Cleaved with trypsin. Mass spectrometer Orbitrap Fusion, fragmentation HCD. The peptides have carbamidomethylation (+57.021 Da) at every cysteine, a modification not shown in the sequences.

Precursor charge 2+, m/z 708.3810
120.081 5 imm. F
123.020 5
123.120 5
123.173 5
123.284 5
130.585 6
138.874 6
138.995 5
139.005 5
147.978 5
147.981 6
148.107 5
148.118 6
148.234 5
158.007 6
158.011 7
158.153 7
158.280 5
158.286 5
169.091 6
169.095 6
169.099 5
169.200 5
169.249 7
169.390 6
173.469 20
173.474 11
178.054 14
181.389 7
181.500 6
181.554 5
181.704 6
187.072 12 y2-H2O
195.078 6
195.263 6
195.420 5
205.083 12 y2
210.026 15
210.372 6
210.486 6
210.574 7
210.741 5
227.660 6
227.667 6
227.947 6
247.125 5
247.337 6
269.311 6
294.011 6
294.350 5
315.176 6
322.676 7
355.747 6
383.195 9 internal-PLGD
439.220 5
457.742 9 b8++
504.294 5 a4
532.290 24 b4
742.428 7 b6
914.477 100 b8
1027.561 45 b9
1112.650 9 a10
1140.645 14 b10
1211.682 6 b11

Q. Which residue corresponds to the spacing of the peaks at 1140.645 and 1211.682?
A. The gap comes to 71.037. The residue that fits is alanine (A), residue mass 71.037.

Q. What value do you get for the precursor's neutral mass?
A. First m/z − 1.00728, then × 2: 1414.747 Da.

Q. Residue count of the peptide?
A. Residue count: 13.

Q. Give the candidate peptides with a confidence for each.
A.
#1 RDIFPLGDILADA - 99%

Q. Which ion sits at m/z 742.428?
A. The peak at m/z 742.428 is the ion b6, which here means the first 6 residues (RDIFPL), charge 1+.

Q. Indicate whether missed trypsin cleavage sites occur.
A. The count is 1, after R1.

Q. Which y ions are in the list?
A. y2.

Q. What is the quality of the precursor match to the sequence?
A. The error is +1.3 ppm relative to the theoretical m/z of 708.3801.